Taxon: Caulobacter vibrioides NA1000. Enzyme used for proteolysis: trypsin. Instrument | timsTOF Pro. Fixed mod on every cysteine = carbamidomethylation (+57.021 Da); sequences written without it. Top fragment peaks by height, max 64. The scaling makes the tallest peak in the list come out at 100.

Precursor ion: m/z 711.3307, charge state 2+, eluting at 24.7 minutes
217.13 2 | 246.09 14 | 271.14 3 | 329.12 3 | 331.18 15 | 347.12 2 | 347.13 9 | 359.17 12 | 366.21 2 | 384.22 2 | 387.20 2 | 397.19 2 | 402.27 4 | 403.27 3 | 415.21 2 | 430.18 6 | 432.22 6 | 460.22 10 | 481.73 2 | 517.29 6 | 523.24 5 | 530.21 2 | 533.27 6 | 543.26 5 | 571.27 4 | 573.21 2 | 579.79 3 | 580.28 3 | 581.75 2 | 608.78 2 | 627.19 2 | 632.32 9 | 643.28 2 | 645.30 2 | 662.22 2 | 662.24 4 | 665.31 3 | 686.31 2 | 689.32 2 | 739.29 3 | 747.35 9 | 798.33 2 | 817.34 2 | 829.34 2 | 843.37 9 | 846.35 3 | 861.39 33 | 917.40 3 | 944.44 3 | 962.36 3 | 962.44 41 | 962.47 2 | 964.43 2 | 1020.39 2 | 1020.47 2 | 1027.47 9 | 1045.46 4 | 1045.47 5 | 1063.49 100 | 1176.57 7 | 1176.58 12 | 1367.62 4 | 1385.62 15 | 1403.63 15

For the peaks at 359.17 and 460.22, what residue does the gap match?
Measured gap 101.05 versus residue mass 101.05: a match to threonine (T).

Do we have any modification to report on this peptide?
Nope.

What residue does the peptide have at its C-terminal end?
Lysine, K.

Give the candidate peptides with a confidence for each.
GGMITTNDDDLAAK (99%)

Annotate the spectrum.
246.09 -> b3 | 331.18 -> a4 | 359.17 -> b4 | 402.27 -> y4 | 432.22 -> a5 | 460.22 -> b5 | 481.73 -> y9++ | 517.29 -> y5 | 523.24 -> y10-H2O++ | 543.26 -> b6-H2O | 579.79 -> y11-H2O++ | 580.28 -> y11-NH3++ | 632.32 -> y6 | 645.30 -> y12-H2O++ | 747.35 -> y7 | 843.37 -> y8-H2O | 861.39 -> y8 | 944.44 -> y9-H2O | 962.44 -> y9 | 1020.39 -> b10 | 1045.47 -> y10-H2O | 1063.49 -> y10 | 1176.58 -> y11

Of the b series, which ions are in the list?
b3, b4, b5 and b10.

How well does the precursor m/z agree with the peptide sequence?
theoretical_mz=711.3325; error=-2.5 ppm.

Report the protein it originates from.
GDP-perosamine synthase (per, Q9A9H3), residues 193 to 206.